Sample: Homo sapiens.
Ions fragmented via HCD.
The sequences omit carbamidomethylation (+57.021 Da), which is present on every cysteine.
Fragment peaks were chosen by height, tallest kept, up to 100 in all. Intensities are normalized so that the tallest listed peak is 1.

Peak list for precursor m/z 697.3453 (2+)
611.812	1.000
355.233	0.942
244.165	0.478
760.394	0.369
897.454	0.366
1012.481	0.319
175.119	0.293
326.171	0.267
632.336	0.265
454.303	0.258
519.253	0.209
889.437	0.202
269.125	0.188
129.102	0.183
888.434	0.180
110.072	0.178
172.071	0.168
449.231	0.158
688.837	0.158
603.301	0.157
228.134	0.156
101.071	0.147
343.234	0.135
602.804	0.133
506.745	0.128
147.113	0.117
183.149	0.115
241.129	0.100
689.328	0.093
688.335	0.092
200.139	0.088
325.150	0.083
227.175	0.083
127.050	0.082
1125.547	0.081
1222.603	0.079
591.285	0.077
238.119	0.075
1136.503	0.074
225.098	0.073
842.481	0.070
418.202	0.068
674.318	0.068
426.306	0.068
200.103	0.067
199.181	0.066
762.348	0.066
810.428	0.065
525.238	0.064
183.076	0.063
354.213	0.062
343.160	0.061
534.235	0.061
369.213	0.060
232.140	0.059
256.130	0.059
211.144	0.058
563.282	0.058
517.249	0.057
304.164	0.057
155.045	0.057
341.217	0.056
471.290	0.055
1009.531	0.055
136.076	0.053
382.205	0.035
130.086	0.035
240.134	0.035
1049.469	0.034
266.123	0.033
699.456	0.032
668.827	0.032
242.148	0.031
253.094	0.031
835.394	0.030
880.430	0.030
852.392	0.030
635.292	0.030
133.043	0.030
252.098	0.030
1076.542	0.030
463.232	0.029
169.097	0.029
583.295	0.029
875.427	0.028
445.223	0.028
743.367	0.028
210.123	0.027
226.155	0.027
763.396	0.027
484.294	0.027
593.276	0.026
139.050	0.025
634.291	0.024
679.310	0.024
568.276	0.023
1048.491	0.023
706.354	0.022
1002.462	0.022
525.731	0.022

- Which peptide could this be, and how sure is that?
  GNPLDHQITNER
Estimated confidence: almost certain, 99%

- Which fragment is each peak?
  [(611.812, "y10++"), (760.394, "y6"), (897.454, "y7"), (1012.481, "y8"), (175.119, "y1"), (326.171, "internal PLD"), (632.336, "y5"), (519.253, "y4"), (269.125, "b3"), (110.072, "imm. H"), (172.071, "b2"), (449.231, "y7++"), (688.837, "precursor-NH3++"), (603.301, "y10-NH3++"), (101.071, "imm. Q"), (602.804, "y10-H2O++"), (506.745, "y8++"), (183.149, "internal PL-CO"), (241.129, "a3"), (688.335, "precursor-H2O++"), (1125.547, "y9"), (1222.603, "y10"), (591.285, "internal PLDHQ"), (225.098, "internal DH-CO"), (418.202, "y3"), (762.348, "b7"), (354.213, "a4"), (211.144, "internal PL"), (563.282, "y9++"), (304.164, "y2"), (155.045, "b2-NH3"), (382.205, "b4"), (266.123, "internal HQ"), (668.827, "y11++"), (242.148, "internal QI"), (253.094, "internal DH"), (880.430, "y7-NH3"), (252.098, "b3-NH3"), (463.232, "internal PLDH"), (875.427, "b8"), (743.367, "y6-NH3"), (634.291, "b6")]